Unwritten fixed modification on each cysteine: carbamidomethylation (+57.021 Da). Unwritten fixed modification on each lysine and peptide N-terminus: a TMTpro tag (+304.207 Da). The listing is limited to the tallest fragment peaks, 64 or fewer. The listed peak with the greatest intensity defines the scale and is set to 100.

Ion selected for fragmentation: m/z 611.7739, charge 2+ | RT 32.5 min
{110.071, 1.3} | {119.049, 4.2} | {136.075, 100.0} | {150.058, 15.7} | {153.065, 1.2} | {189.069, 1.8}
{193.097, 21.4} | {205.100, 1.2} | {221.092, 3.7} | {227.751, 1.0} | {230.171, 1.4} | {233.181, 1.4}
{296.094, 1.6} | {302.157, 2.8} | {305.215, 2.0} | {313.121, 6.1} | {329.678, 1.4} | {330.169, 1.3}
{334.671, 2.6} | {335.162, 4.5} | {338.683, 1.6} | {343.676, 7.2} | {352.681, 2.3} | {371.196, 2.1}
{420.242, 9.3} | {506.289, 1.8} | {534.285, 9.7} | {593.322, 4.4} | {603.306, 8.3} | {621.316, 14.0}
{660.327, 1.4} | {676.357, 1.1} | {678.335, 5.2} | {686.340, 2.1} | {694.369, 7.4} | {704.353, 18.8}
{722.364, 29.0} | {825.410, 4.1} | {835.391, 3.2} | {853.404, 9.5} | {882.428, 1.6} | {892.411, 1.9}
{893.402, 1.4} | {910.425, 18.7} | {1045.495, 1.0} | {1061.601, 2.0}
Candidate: DNSTMGYM
How sure: confident
Alternatives: nothing close
Modifications: only the fixed ones | Monoisotopic mass: 1221.5331 Da | Backbone bonds with an ion: 7 of 7 | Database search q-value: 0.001 | Termini: one end was not made by the enzyme | Stretches of unproven order: none
Labelled peaks:
  136.075 Imm-Y
  150.058 y1
  189.069 internal MG
  193.097 internal GY-CO
  221.092 internal GY
  305.215 whole tag
  313.121 y2
  420.242 b1
  506.289 a2
  534.285 b2
  593.322 a3
  603.306 b3-H2O
  621.316 b3
  694.369 a4
  704.353 b4-H2O
  722.364 b4
  825.410 a5
  835.391 b5-H2O
  853.404 b5
  882.428 a6
  892.411 b6-H2O
  893.402 b6-NH3
  910.425 b6

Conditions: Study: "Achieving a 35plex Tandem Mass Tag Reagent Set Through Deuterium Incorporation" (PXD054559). The sample was taken from Homo sapiens. Recorded for this sample: material: cells. Digestion: trypsin. Tandem mass spectra were obtained by HCD.